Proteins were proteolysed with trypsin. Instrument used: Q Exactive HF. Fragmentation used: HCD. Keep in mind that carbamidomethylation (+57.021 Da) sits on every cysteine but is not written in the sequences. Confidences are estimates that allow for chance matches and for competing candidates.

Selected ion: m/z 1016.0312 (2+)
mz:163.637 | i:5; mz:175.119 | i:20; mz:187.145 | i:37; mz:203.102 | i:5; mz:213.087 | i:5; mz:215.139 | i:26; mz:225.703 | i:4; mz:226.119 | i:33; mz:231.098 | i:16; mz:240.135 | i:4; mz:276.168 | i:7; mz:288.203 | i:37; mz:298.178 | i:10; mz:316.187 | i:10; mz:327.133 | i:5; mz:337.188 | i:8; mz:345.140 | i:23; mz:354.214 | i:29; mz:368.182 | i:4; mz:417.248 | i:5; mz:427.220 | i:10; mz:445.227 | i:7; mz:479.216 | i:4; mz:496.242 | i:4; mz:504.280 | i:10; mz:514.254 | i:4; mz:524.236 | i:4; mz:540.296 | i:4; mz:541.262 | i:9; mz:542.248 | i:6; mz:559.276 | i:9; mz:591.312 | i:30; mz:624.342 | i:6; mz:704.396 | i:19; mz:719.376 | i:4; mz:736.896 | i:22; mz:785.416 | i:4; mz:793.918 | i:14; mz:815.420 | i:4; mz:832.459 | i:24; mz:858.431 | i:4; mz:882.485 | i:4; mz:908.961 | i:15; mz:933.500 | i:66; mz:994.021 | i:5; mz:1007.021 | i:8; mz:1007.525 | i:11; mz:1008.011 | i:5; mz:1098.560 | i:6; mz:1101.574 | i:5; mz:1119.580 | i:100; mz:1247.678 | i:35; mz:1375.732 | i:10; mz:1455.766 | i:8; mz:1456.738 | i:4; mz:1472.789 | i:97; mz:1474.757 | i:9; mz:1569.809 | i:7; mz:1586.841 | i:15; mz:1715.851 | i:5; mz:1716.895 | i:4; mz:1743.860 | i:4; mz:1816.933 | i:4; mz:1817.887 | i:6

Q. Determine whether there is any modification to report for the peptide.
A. The answer is no.

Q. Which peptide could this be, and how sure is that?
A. TLTENPQKWTQLSSEIR (very strong, 99%)

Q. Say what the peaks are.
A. y9 1119.580; y12 1472.789; y8 933.500; a2 187.145; y2 288.203; y10 1247.678; internal PQ 226.119; y5 591.312; internal PQK 354.214; b2 215.139; y7 832.459; internal TEN 345.140; y12++ 736.896; y1 175.119; y6 704.396; internal TE 231.098; y13 1586.841; y15++ 908.961; y13++ 793.918; precursor-NH3++ 1007.525; y11 1375.732; b4-H2O 427.220; b3-H2O 298.178; b3 316.187; y4 504.280; b5-H2O 541.262; b5 559.276; precursor-H2O++ 1007.021; y12-NH3 1455.766; y13-NH3 1569.809; b4 445.227; b5-NH3 542.248; b9 1098.560; y10++ 624.342; internal TE-CO 203.102; internal TEN-H2O 327.133; internal TE-H2O 213.087; y3 417.248; y14 1715.851; y9-H2O 1101.574; y14++ 858.431; b15 1743.860; y13-NH3++ 785.416; y7-NH3 815.420; y15 1816.933; internal PQKW 540.296

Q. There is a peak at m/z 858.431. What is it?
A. Ion: y14++. m/z: 858.431. Corresponds to the last 14 residues (ENPQKWTQLSSEIR), charge 2+.